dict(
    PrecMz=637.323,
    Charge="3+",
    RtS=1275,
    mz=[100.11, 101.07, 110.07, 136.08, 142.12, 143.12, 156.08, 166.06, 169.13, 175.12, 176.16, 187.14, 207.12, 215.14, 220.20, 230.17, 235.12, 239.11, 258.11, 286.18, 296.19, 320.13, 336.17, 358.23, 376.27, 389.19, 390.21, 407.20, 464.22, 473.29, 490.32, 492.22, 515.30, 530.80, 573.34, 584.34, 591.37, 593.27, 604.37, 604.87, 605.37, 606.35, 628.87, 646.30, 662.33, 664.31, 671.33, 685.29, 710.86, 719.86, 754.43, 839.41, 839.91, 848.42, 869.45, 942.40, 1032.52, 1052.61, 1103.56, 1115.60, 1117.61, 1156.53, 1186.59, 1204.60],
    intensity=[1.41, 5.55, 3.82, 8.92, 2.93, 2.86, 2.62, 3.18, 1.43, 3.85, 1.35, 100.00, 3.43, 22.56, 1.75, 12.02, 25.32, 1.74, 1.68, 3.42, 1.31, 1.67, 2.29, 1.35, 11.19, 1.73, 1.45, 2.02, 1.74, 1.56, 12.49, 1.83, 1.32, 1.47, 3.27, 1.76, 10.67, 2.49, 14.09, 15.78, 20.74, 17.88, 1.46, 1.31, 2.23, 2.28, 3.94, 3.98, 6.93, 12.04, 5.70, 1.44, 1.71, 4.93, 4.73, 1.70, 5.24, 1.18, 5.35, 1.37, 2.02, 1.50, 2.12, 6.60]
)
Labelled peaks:
ion	m/z
y1	376.27
y2	490.32
y3	591.37
y3++	296.19
y4	754.43
y5	869.45
y6	1032.52
y7	1103.56
y8	1204.60
y9++	671.33
y10++	719.86
y13++	848.42
b2	215.14
b3	286.18
b11	1156.53
y2-NH3	473.29
y8-H2O	1186.59
y9-H2O++	662.33
y10-H2O++	710.86
y13-H2O++	839.41
a2	187.14
internal-PH-CO	207.12
internal-PH	235.12
internal-HT	239.11
internal-AAD	258.11
internal-PHT	336.17
internal-PHTA	407.20
internal-PHTAYD	685.29
imm(H)	110.07
imm(Y)	136.08
tag ion	230.17
y13-H2O++ isotope	839.91
Hits:
1. TIAADPHTAYDYTNK(tmt) (99%)
PTMs: a TMT 6/10/11-plex tag on K15 | Molecular formula: C82[13C]4H129N20[15N]O28 | Calculated monoisotopic mass: 1908.9420 Da | Share of listed intensity explained: 70% | Backbone bonds with an ion: 12 of 14 | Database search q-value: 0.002 | Observed mass: 1908.947 Da | Order not fixed by the main ion series: T1-I2, A4-D5

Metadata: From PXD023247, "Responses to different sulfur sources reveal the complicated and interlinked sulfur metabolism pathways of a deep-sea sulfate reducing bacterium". Sample species: Oceanidesulfovibrio marinus. The sample: run type: fraction series; strain: CS1; material: cells. Cleavage enzyme: trypsin. Mass spectrometer: Q Exactive Plus. Fragmentation method: HCD.